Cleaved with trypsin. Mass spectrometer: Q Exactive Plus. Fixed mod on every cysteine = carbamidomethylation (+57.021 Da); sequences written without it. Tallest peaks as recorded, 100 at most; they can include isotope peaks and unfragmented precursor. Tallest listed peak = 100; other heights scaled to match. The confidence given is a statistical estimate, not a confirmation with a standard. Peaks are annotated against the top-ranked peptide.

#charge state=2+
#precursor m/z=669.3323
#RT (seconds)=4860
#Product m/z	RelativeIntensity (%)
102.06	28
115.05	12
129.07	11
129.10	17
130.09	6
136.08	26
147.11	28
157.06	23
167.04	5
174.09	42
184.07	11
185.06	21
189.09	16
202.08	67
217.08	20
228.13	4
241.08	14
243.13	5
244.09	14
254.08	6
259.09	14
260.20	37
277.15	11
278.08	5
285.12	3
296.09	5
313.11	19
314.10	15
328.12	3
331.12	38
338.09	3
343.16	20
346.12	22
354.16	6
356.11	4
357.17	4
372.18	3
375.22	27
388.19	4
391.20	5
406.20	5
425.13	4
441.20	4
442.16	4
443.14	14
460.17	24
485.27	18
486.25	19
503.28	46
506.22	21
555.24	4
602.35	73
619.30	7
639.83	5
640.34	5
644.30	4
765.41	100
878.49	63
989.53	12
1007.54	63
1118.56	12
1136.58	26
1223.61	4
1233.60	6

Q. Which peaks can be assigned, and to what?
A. 102.06 [imm(E)], 129.10 [y1-H2O], 130.09 [y1-NH3], 136.08 [imm(Y)], 147.11 [y1], 174.09 [a2], 184.07 [b2-H2O], 185.06 [b2-NH3], 189.09 [SE-CO internal], 202.08 [b2], 217.08 [SE internal], 228.13 [VQ internal], 241.08 [EE-H2O internal], 243.13 [EL internal], 244.09 [QD internal], 259.09 [EE internal], 260.20 [y2], 277.15 [LY internal], 313.11 [b3-H2O], 314.10 [b3-NH3], 331.12 [b3], 343.16 [VQD internal], 346.12 [SEE internal], 354.16 [EEL-H2O internal], 357.17 [QDL internal], 372.18 [EEL internal], 375.22 [y3], 388.19 [ELY-H2O internal], 391.20 [YVQ internal], 406.20 [ELY internal], 442.16 [b4-H2O], 443.14 [b4-NH3], 460.17 [b4], 485.27 [y4-H2O], 486.25 [y4-NH3], 503.28 [y4], 506.22 [YVQD internal], 555.24 [b5-H2O], 602.35 [y5], 765.41 [y6], 878.49 [y7], 989.53 [y8-H2O], 1007.54 [y8], 1136.58 [y9], 1223.61 [y10]

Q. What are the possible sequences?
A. NSEELYVQDLK
Confidence in the match: firm

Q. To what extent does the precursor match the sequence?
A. The theoretical m/z is 669.3328, which gives an error of -0.8 ppm.

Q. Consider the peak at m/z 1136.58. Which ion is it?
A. At m/z 1136.58: y9, corresponding to the last 9 residues (EELYVQDLK), charge 1+.

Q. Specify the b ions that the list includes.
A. b2, b3 and b4.

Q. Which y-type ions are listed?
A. y1, y2, y3, y4, y5, y6, y7, y8, y9 and y10.